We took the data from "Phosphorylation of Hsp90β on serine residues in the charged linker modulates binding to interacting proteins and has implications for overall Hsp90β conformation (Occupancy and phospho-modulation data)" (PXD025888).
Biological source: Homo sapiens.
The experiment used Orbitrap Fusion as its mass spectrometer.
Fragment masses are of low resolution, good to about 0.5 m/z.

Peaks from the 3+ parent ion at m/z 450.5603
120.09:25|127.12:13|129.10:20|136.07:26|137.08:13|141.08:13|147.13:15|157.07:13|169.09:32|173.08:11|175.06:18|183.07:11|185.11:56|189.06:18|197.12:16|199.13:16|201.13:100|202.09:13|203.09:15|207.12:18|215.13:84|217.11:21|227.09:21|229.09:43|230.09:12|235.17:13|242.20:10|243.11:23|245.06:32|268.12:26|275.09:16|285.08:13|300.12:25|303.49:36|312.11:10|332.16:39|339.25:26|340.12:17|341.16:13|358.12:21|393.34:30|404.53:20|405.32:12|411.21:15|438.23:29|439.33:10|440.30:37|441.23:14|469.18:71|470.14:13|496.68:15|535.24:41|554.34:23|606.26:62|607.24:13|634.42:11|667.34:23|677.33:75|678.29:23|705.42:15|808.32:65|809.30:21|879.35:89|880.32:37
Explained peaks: 185.11: y1 +R(+10), 332.16: y2 +F, 469.18: y3 +H, 235.17: y3++, 606.26: y4 +H, 677.33: y5 +A, 339.25: y5++, 808.32: y6 +M, 879.35: y7 +A, 440.30: y7++, 496.68: y8++ +I, 554.34: y9++ +D, 243.11: b2 +LE, 358.12: b3 +D, 215.13: a2, 120.09: F immonium, 470.14: y3 isotope, 607.24: y4 isotope, 678.29: y5 isotope, 809.30: y6 isotope, 880.32: y7 isotope
Peptide matches:
#1 LEDIAMAHHFR(+10) [0.99]
Modified residues: a heavy SILAC label on R11
Chemical formula: C53[13C]6H90N14[15N]4O16S
Explained intensity: 48%
Bonds covered: 9 of 10
Protein match: Protein CBFA2T3 (CBFA2T3, O75081)
Protein positions: 344-354
Organism: Homo sapiens